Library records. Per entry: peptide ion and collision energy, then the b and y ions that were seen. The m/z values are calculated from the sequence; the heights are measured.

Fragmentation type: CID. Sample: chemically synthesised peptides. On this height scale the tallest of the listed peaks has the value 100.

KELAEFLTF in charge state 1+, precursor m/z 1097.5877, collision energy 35
ion at 371.229, 4 (b3)
ion at 442.266, 4 (b4)
ion at 527.286, 1 (y4)
ion at 571.309, 18 (b5)
ion at 656.329, 2 (y5)
ion at 718.377, 30 (b6)
ion at 831.461, 100 (b7)
ion at 840.450, 2 (y7)
ion at 932.509, 93 (b8)
ion at 969.493, 2 (y8)

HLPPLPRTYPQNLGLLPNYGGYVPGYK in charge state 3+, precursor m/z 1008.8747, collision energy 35
ion at 464.250, 3 (y4)
ion at 607.796, 2 (y11++)
ion at 764.425, 1 (b13++)
ion at 840.425, 1 (y8)
ion at 849.478, 3 (b15++)
ion at 906.020, 15 (b16++)
ion at 926.983, 2 (y17++)
ion at 975.510, 1 (y18++)
ion at 1214.584, 12 (y11)
ion at 1234.142, 2 (y22++)
ion at 1281.187, 8 (b23++)
ion at 1327.668, 2 (y12)
ion at 1339.210, 3 (y24++)
ion at 1387.737, 100 (y25++)

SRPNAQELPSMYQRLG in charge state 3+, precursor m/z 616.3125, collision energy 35
ion at 189.123, 2 (y2)
ion at 228.122, 2 (b4++)
ion at 244.140, 4 (b2)
ion at 327.670, 4 (b6++)
ion at 341.193, 2 (b3)
ion at 345.224, 8 (y3)
ion at 384.197, 5 (y6++)
ion at 392.191, 14 (b7++)
ion at 427.713, 5 (y7++)
ion at 448.733, 100 (b8++)
ion at 455.236, 3 (b4)
ion at 473.283, 13 (y4)
ion at 476.239, 99 (y8++)
ion at 497.259, 16 (b9++)
ion at 526.273, 5 (b5)
ion at 532.781, 12 (y9++)
ion at 540.775, 6 (b10++)
ion at 597.303, 15 (y10++)
ion at 606.296, 11 (b11++)
ion at 636.346, 15 (y5)
ion at 654.332, 5 (b6)
ion at 661.332, 4 (y11++)
ion at 687.827, 9 (b12++)
ion at 696.851, 3 (y12++)
ion at 751.856, 12 (b13++)
ion at 753.872, 4 (y13++)
ion at 767.387, 6 (y6)
ion at 783.374, 16 (b7)
ion at 802.398, 4 (y14++)
ion at 829.907, 58 (b14++)
ion at 854.419, 4 (y7)
ion at 880.449, 2 (y15++)
ion at 886.449, 21 (b15++)
ion at 896.458, 41 (b8)
ion at 951.472, 53 (y8)
ion at 993.511, 3 (b9)
ion at 1064.556, 1 (y9)

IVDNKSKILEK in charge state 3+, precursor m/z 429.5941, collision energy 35
ion at 213.160, 7 (b2)
ion at 389.239, 1 (y3)
ion at 423.276, 2 (y7++)
ion at 480.298, 7 (y8++)
ion at 502.324, 2 (y4)
ion at 537.811, 100 (y9++)
ion at 570.835, 3 (b10++)
ion at 587.346, 47 (y10++)
ion at 717.451, 1 (y6)

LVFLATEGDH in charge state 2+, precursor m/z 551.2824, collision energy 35
ion at 156.077, 3 (y1)
ion at 213.160, 20 (b2)
ion at 271.104, 3 (y2)
ion at 315.130, 6 (y6++)
ion at 328.125, 11 (y3)
ion at 360.228, 21 (b3)
ion at 445.206, 58 (y8++)
ion at 457.168, 12 (y4)
ion at 473.312, 23 (b4)
ion at 494.740, 12 (y9++)
ion at 544.349, 6 (b5)
ion at 558.215, 22 (y5)
ion at 629.253, 54 (y6)
ion at 645.397, 8 (b6)
ion at 742.337, 24 (y7)
ion at 774.440, 6 (b7)
ion at 831.461, 1 (b8)
ion at 889.405, 100 (y8)
ion at 946.488, 3 (b9)
ion at 988.473, 2 (y9)

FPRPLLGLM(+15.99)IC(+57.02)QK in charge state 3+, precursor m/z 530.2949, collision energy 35
ion at 275.171, 6 (y2)
ion at 306.187, 2 (b5++)
ion at 348.164, 26 (y5++)
ion at 362.729, 13 (b6++)
ion at 391.240, 12 (b7++)
ion at 401.230, 5 (b3)
ion at 404.706, 17 (y6++)
ion at 433.217, 45 (y7++)
ion at 435.202, 38 (y3)
ion at 447.782, 76 (b8++)
ion at 489.759, 10 (y8++)
ion at 498.282, 1 (b4)
ion at 521.299, 100 (b9++)
ion at 548.286, 45 (y4)
ion at 577.841, 45 (b10++)
ion at 594.828, 5 (y10++)
ion at 611.366, 15 (b5)
ion at 657.857, 16 (b11++)
ion at 672.878, 9 (y11++)
ion at 695.321, 67 (y5)
ion at 721.886, 52 (b12++)
ion at 724.450, 27 (b6)
ion at 781.472, 27 (b7)
ion at 808.406, 5 (y6)
ion at 865.427, 17 (y7)
ion at 894.556, 11 (b8)
ion at 1041.591, 2 (b9)

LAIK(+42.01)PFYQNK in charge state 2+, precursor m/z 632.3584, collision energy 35
ion at 185.128, 1 (b2)
ion at 261.156, 2 (y2)
ion at 298.213, 5 (b3)
ion at 389.214, 2 (y3)
ion at 468.318, 33 (b4)
ion at 483.756, 12 (y7++)
ion at 540.298, 35 (y8++)
ion at 552.278, 3 (y4)
ion at 575.816, 4 (y9++)
ion at 699.346, 1 (y5)
ion at 712.439, 3 (b6)
ion at 796.399, 100 (y6)
ion at 875.503, 4 (b7)
ion at 966.504, 20 (y7)
ion at 1003.561, 3 (b8)
ion at 1079.588, 5 (y8)
ion at 1117.604, 2 (b9)

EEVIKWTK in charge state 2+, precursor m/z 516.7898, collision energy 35
ion at 259.092, 40 (b2)
ion at 387.747, 60 (y6++)
ion at 434.240, 100 (y3)
ion at 443.737, 20 (b7++)
ion at 452.269, 60 (y7++)
ion at 562.335, 80 (y4)
ion at 675.419, 80 (y5)
ion at 774.487, 80 (y6)

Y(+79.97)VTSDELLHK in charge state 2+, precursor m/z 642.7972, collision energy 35
ion at 284.172, 11 (y2)
ion at 343.105, 24 (b2)
ion at 397.256, 14 (y3)
ion at 421.224, 2 (y7++)
ion at 444.153, 33 (b3)
ion at 471.748, 100 (y8++)
ion at 510.340, 16 (y4)
ion at 521.282, 8 (y9++)
ion at 531.185, 5 (b4)
ion at 569.744, 2 (b9++)
ion at 754.409, 27 (y6)
ion at 775.255, 6 (b6)
ion at 841.441, 54 (y7)
ion at 888.339, 10 (b7)
ion at 942.489, 96 (y8)
ion at 1001.423, 8 (b8)
ion at 1138.482, 21 (b9)

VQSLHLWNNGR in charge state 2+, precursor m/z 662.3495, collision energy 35
ion at 228.134, 9 (b2)
ion at 232.140, 2 (y2)
ion at 315.166, 10 (b3)
ion at 339.700, 2 (b6++)
ion at 346.183, 7 (y3)
ion at 428.250, 2 (b4)
ion at 448.728, 32 (y7++)
ion at 460.226, 28 (y4)
ion at 505.270, 6 (y8++)
ion at 548.786, 51 (y9++)
ion at 565.309, 29 (b5)
ion at 612.815, 12 (y10++)
ion at 646.306, 100 (y5)
ion at 678.393, 28 (b6)
ion at 759.390, 95 (y6)
ion at 864.473, 15 (b7)
ion at 896.449, 100 (y7)
ion at 978.516, 5 (b8)
ion at 1009.533, 18 (y8)
ion at 1092.558, 4 (b9)
ion at 1096.565, 57 (y9)
ion at 1149.580, 2 (b10)